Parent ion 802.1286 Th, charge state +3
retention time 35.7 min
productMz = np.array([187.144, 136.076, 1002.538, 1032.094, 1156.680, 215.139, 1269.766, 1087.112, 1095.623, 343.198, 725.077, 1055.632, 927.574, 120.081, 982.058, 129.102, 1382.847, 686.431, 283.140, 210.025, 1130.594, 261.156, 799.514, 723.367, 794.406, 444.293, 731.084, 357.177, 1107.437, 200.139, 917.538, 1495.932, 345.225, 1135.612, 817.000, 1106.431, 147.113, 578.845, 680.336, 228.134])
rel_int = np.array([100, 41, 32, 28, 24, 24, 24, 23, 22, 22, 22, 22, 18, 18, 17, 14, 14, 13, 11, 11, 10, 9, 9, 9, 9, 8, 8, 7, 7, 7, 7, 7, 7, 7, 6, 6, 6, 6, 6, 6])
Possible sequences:
1. TIQVENSHLILTGAGALNKVLGR (confident)
PTMs: none; Chemical formula: C105H182N32O32; Calculated mass: 2403.3598 Da; Error: +1.7 ppm; Bond coverage: 16 of 22; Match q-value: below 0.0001; Observed mass: 2403.364 Da; Residues whose order the peaks leave open: T1-I2, N6-S7, G13-A14, G15-A16, N18-K19, G22-R23
Fragment ions: 187.144 is a_2+; 1156.680 is y_12+; 215.139 is b_2+; 1269.766 is y_13+; 1087.112 is b_21++; 1095.623 is y_21++; 343.198 is b_3+; 1055.632 is y_11+; 927.574 is y_9+; 982.058 is y_19++; 1382.847 is y_14+; 686.431 is y_6+; 799.514 is y_7+; 444.293 is y_4+; 357.177 is int. QVE; 200.139 is int. QV-CO; 917.538 is y_18++; 1495.932 is y_15+; 345.225 is y_3+; 1135.612 is b_10+; 817.000 is y_16++; 578.845 is y_12++; 228.134 is int. QV

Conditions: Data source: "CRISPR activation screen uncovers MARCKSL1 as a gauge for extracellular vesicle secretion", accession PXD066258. In terms of species, the sample is from Homo sapiens. Digested with trypsin. Fragmentation type: HCD.